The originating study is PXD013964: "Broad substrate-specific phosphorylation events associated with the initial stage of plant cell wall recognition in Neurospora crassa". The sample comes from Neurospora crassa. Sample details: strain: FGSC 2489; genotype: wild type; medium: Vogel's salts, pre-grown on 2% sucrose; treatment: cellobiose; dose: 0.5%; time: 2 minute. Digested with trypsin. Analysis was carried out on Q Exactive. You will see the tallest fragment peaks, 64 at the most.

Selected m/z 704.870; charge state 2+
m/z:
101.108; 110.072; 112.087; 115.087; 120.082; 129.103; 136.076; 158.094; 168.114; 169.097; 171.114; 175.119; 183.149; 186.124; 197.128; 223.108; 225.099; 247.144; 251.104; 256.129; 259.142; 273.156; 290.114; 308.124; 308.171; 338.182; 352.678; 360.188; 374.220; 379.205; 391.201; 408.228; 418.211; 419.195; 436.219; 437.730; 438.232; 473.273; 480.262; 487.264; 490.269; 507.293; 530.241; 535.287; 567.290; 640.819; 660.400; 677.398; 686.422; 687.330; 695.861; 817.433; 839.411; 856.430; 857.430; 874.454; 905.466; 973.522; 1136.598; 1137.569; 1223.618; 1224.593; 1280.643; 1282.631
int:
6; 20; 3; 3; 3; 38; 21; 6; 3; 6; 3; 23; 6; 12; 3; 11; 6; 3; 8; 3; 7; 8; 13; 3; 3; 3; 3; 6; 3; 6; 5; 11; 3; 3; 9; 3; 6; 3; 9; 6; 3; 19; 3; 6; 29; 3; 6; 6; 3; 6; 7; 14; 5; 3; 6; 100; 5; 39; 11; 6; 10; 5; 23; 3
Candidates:
1. KGSYVGIHSTGFR 0.99
Mods: none
Bond coverage: 11 of 12
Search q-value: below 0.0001
Taxon: Neurospora crassa
Residues the ladder does not order: G11-F12
What each peak is: a1 at 101.108, imm H at 110.072, imm R-NH3 at 112.087, imm F at 120.082, imm Y at 136.076, y1-NH3 at 158.094, b2-H2O at 168.114, b2-NH3 at 169.097, internal-GI at 171.114, y1 at 175.119, b2 at 186.124, internal-SY-CO at 223.108, internal-HS at 225.099, internal-SY at 251.104, b3-NH3 at 256.129, b3 at 273.156, internal-GSY-H2O at 290.114, internal-GSY at 308.124, internal-GIH at 308.171, internal-IHS at 338.182, y6²⁺ at 352.678, y3 at 379.205, a4 at 408.228, b4-H2O at 418.211, b4-NH3 at 419.195, b4 at 436.219, y8²⁺ at 437.730, y4 at 480.262, y9²⁺ at 487.264, a5 at 507.293, b5 at 535.287, y5 at 567.290, y12²⁺ at 640.819, precursor-H2O²⁺ at 695.861, y7 at 817.433, y8-NH3 at 857.430, y8 at 874.454, y9 at 973.522, y11 at 1223.618, y12 at 1280.643